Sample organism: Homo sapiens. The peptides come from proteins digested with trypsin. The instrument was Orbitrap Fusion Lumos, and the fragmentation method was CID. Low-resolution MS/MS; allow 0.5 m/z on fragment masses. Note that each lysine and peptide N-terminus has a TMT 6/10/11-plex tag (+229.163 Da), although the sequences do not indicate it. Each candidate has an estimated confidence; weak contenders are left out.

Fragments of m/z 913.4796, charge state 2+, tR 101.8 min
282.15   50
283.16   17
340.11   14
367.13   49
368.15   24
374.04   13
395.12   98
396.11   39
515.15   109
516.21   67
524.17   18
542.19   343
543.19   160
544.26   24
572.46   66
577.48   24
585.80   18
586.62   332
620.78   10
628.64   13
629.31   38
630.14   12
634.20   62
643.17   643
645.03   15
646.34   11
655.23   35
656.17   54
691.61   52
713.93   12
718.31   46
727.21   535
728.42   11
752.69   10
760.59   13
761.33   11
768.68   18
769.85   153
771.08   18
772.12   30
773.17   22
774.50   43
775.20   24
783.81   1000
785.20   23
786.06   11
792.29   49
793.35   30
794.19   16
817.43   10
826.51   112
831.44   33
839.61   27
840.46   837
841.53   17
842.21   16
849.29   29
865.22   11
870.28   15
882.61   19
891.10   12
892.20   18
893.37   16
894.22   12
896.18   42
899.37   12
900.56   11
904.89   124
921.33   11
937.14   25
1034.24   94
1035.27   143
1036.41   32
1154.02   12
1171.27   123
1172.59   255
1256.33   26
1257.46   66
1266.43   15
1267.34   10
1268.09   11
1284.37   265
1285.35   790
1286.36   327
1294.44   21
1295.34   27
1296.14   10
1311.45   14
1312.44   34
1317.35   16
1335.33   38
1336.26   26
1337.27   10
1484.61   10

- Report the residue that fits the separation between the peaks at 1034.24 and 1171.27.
  The peaks are 137.03 apart, matching histidine (H) with residue mass 137.06.

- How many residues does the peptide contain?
  14 residues in total.

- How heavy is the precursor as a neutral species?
  1824.945 Da, i.e. (m/z − 1.00728) × 2.

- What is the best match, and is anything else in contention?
  IGDQEFDHLPALLE
P(correct): 99%

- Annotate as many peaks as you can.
  b3+ (515.15); y5+ (542.19); y5+ 13C (543.19); b8++ (586.62); b4+ (643.17); y6+ (655.23); y11++ (656.17); b11++ (727.21); b5+ (772.12); b12++ (783.81); y7+ (792.29); y7+ 13C (793.35); b7+ (1034.24); b8+ (1171.27); b9+ (1284.37); y11-NH3+ (1294.44)

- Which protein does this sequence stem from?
  Crk-like protein (CRKL, P46109), residues 73 to 86.

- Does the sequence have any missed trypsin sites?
  Missed cleavages: none.

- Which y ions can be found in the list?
  y5, y6, y7 and y11.

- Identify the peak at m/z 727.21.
  At m/z 727.21 the ion is b11++, which denotes the first 11 residues (IGDQEFDHLPA), charge 2+.